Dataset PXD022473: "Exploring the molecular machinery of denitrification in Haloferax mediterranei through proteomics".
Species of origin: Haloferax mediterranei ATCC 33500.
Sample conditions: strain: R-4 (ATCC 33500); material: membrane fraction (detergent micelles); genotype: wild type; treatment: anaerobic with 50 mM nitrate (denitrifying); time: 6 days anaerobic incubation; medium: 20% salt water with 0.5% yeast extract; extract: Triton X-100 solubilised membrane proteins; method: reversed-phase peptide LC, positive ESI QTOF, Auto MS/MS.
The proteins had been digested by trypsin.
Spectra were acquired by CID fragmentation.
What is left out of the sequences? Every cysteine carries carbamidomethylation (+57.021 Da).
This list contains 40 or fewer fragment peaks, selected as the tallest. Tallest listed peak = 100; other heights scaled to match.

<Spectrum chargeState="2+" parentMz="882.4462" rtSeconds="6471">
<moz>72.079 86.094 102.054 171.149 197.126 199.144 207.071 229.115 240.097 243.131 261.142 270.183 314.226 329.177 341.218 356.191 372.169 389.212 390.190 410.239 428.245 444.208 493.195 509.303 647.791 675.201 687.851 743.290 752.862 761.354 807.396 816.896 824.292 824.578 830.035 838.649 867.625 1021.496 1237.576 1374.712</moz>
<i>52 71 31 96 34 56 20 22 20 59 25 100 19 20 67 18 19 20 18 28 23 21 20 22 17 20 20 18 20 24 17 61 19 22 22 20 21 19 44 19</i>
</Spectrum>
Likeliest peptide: VVAASVDTFLHYAEEI
Reliability: 0.99
PTMs: none; Formula: C81H122N18O26; Precursor mass error: +0.0 ppm; Explained intensity: 69%; Bond coverage: 10 of 15; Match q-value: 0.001
Explained peaks: y2 261.142 | y3 390.190 | y6 761.354 | y8 1021.496 | y10 1237.576 | b2 199.144 | b3 270.183 | b4 341.218 | b5 428.245 | b13 1374.712 | b13^2 687.851 | b15^2 816.896 | y2-H2O 243.131 | y3-H2O 372.169 | b5-H2O 410.239 | b6-H2O 509.303 | a2 171.149 | int. YAEE 493.195 | imm V 72.079 | imm L/I 86.094 | imm E 102.054